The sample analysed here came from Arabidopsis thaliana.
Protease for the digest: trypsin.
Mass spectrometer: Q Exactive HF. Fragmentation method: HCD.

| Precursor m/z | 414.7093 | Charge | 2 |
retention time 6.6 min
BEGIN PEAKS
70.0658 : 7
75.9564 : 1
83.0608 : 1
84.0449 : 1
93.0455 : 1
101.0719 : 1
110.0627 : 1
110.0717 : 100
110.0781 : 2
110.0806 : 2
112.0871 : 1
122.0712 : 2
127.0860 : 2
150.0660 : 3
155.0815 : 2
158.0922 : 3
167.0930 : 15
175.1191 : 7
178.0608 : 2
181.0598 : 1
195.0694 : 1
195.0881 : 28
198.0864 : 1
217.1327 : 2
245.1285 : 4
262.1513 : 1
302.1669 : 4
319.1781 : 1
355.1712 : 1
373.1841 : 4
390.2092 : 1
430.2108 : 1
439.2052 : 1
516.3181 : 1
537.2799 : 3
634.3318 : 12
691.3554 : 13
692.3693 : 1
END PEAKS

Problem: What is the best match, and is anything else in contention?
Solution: HGPFQSR 0.99

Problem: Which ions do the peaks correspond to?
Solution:
P immonium: 70.0658
Q-NH3 immonium: 84.0449
Q immonium: 101.0719
H immonium: 110.0717
R-NH3 immonium: 112.0871
int GP-CO: 127.0860
int GP: 155.0815
y1-NH3: 158.0922
a2: 167.0930
y1: 175.1191
b2: 195.0881
y2-NH3: 245.1285
y2: 262.1513
y3-NH3: 373.1841
y3: 390.2092
int GPFQ: 430.2108
b4: 439.2052
y4: 537.2799
y5: 634.3318
y6: 691.3554